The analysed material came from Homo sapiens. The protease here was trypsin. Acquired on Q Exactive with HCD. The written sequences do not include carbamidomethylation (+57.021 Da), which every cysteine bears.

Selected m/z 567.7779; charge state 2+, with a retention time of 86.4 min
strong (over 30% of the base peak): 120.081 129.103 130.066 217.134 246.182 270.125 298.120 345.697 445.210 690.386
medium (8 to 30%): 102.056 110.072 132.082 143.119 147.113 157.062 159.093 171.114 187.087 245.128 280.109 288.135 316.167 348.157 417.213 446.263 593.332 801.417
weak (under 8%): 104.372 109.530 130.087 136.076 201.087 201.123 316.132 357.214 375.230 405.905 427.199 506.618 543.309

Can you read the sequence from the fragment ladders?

Since the precursor at m/z 567.7779 has charge 2+, its neutral mass is 1133.541 Da.

For the y series, read from the C-terminus and start from water plus a proton (19.018):
y1 147.113: +128.095 = K
y2 246.182: +99.069 = V
y3 375.230: +129.048 = E
y4 446.263: +71.033 = A
y5 593.332: +147.069 = F
y6 690.386: +97.054 = P
Remaining mass between the last y ion and MH+: 444.16 = an unassigned stretch

The steps fix [444.16 Da]PFAEVK, where a mass stands for residues that they leave open.

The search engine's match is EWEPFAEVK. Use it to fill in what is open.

444.16 = EWE (calculated 444.164)
Total: 1133.539 Da calculated, 1133.541 Da from the precursor.

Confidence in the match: 99%
Annotated peaks: 102.056 a1 | 120.081 imm F | 129.103 y1-H2O | 130.087 y1-NH3 | 147.113 y1 | 159.093 imm W | 201.087 internal AE | 217.134 internal PF-CO | 245.128 internal PF | 246.182 y2 | 288.135 a2 | 298.120 b2-H2O | 316.132 b2 | 316.167 internal PFA | 345.697 y6++ | 348.157 internal FAE | 357.214 y3-H2O | 375.230 y3 | 445.210 internal EPFA | 446.263 y4 | 593.332 y5 | 690.386 y6 | 801.417 y7-H2O